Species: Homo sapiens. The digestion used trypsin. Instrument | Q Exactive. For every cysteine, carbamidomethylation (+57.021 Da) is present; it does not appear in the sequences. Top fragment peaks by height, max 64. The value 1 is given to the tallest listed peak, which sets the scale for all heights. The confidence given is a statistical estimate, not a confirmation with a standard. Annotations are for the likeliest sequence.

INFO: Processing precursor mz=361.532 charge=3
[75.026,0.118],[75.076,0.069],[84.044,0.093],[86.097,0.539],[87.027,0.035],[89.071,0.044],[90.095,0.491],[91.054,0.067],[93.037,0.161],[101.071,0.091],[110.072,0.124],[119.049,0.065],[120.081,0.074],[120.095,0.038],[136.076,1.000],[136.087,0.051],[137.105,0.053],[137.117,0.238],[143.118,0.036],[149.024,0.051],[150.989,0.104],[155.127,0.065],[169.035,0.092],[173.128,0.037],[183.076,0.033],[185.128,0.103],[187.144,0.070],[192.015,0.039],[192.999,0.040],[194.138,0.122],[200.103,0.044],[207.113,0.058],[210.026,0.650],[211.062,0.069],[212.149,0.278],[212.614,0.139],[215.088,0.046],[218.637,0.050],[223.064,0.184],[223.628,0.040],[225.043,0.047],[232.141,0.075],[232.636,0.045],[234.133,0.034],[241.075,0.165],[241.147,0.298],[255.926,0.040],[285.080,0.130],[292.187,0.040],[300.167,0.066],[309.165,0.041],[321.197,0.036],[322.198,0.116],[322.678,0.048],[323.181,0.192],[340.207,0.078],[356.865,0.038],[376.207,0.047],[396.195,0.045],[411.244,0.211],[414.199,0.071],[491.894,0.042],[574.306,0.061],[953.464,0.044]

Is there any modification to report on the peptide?
The answer is yes: a heavy SILAC label on K2 and a heavy SILAC label on K10.

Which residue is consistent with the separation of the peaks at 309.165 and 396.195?
For a gap of 87.030, the match is serine (S), with residue mass 87.032.

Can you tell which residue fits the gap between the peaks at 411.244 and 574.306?
Spacing 163.062 -> tyrosine (Y), residue mass 163.063.

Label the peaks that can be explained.
155.127 → y1
212.149 → y2
340.207 → y3
411.244 → y4
574.306 → y5
194.138 → b2
309.165 → b3
396.195 → b4
137.117 → y1-H2O
322.198 → y3-H2O
323.181 → y3-NH3
84.044 → imm. Q-NH3
86.097 → imm. L/I
101.071 → imm. Q
136.076 → imm. Y

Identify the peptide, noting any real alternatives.
GK(+8)DSLYAQGK(+8) [almost certain]

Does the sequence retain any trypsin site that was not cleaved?
None were missed.